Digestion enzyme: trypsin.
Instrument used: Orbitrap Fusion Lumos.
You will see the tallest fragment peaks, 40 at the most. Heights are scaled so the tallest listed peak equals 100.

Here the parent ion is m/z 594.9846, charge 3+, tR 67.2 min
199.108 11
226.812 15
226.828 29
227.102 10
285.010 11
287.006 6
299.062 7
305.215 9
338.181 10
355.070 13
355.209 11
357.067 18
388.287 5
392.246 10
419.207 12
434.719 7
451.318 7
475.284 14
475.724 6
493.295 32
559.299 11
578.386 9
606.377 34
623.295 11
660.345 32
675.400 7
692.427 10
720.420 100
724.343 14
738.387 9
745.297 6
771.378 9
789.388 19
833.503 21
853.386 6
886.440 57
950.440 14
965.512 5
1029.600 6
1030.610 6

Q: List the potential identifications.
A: [TMTpro]-STLNLPETGFPM[Oxidation]R
How sure: 99%
Competing matches: none

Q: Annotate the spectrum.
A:
720.42	b4
886.44	y8-CH4SO
606.38	b3
660.35	y6-CH4SO
493.30	b2
833.50	b5
789.39	y7-CH4SO
724.34	y6
950.44	y8
475.28	b2-H2O
419.21	y3
199.11	internal-PE-CO
623.30	y5
355.21	y3-CH4SO
559.30	y5-CH4SO
227.10	internal-PE
692.43	a4
392.25	b1
305.22	cleaved tag
578.39	a3
853.39	y7
475.72	y8^2

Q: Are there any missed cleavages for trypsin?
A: No missed cleavages.

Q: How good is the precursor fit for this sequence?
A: The calculated m/z comes out at 594.9842, for an error of +0.7 ppm.

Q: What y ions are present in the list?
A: y3, y5, y6, y7 and y8.